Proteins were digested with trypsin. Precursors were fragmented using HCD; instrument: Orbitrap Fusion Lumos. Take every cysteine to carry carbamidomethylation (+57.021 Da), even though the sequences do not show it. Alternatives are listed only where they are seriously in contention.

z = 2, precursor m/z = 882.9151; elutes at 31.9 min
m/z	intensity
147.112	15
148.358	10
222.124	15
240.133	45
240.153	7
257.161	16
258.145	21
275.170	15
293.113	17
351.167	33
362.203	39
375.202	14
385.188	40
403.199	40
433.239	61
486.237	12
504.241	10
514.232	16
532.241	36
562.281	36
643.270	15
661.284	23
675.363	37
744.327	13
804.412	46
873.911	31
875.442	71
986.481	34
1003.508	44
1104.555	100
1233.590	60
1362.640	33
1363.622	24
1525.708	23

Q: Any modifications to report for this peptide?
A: Yes. To be listed: cyclisation to pyroglutamate on the N-terminus.

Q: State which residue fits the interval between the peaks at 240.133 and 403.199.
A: The gap amounts to 163.066; the matching residue is tyrosine (Y) at residue mass 163.063.

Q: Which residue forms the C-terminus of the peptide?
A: Lysine (K)

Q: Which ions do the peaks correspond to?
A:
y1 147.11
b2-H2O 222.12
b2 240.13
y2-H2O 257.16
y2-NH3 258.15
y2 275.17
internal YE 293.11
y3 362.20
a3 375.20
b3-H2O 385.19
b3 403.20
y4 433.24
a4 504.24
b4-H2O 514.23
b4 532.24
y5 562.28
b5-H2O 643.27
b5 661.28
y6 675.36
b6-H2O 744.33
y7 804.41
precursor-H2O++ 873.91
y8 875.44
y9-NH3 986.48
y9 1003.51
y10 1104.56
y11 1233.59
y12 1362.64
y13 1525.71

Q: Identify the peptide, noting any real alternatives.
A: [Gln->pyro-Glu]-QKYEETQAELEASQK, 99%